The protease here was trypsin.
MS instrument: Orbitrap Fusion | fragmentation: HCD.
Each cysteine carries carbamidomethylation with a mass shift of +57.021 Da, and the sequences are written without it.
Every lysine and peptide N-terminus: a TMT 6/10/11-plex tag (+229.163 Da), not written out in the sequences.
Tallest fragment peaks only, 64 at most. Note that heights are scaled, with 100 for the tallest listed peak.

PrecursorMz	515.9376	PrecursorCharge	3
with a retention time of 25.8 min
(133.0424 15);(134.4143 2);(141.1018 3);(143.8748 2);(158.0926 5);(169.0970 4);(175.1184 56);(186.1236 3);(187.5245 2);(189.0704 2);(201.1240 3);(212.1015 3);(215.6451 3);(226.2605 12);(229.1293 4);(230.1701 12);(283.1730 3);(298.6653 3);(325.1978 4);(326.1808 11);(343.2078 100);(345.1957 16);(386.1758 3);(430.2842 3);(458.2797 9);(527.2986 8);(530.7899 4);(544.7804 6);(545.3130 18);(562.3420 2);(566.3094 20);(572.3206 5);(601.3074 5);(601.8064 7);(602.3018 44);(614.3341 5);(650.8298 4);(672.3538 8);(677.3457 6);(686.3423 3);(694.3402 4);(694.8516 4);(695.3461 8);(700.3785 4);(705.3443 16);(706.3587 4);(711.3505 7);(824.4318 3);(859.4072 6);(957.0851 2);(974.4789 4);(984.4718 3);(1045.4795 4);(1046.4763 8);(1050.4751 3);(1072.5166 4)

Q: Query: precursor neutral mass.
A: It is 1544.791 Da, since (m/z − 1.00728) × 3 gives that value.

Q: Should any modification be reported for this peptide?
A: No, there is none to report.

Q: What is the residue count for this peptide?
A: 11 amino acid residues.

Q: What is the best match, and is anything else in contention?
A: DISCLNRDPAR (0.99)

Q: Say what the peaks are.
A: 175.1184: y1 +R | 343.2078: y3 +PA | 614.3341: y5 +RD | 601.3074: y10(2+) | 345.1957: b1 +D | 458.2797: b2 +I | 545.3130: b3 +S | 705.3443: b4 +C | 602.3018: b8(2+) | 650.8298: b9(2+) +P | 686.3423: b10(2+) +A | 158.0926: y1-NH3 | 229.1293: y2-NH3 | 325.1978: y3-H2O | 326.1808: y3-NH3 | 298.6653: y5-H2O(2+) | 711.3505: y6-NH3 | 824.4318: y7-NH3 | 984.4718: y8-NH3 | 527.2986: b3-H2O | 677.3457: b10-H2O(2+) | 430.2842: a2 | 141.1018: internal PA-CO | 169.0970: internal PA | 201.1240: internal IS | 386.1758: internal NRD | 133.0424: immonium C(cam) | 230.1701: cleaved tag | 601.8064: y10(2+) 13C

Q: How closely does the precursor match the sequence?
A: Computed m/z 515.9383, giving -1.5 ppm error.

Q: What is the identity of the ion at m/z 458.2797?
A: The ion b2 gives the peak at m/z 458.2797; it corresponds to the first 2 residues (DI), charge 1+.

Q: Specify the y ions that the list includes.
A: y1, y3, y5 and y10.

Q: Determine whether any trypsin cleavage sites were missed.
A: Cleavage did not occur after R7; the total is 1.